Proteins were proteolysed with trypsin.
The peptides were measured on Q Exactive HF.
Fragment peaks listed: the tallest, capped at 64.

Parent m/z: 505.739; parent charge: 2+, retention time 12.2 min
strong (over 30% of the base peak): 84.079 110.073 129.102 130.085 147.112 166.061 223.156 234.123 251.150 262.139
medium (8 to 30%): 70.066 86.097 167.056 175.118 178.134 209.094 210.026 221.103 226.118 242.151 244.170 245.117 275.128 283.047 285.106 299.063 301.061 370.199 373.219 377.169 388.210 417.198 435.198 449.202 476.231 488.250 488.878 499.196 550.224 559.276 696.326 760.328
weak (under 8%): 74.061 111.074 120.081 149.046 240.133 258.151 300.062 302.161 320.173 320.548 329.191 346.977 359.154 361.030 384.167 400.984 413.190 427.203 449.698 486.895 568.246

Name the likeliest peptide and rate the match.
LHHM[Oxidation]VDDK
Conf.: very high, 99%
Other candidates: none

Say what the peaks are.
L/I immonium 86.097
H immonium 110.073
H immonium M+1 111.074
y1-H2O 129.102
y1-NH3 130.085
y1 147.112
a2 223.156
y2-NH3 245.117
b2 251.150
y2 262.139
y3-H2O 359.154
b3-H2O 370.199
y3 377.169
internal HM[Oxidation]V 384.167
b3 388.210
y7-CH4SO++ 417.198
y7++ 449.202
y4 476.231
internal HM[Oxidation]VD 499.196
y6-CH4SO 696.326
y6 760.328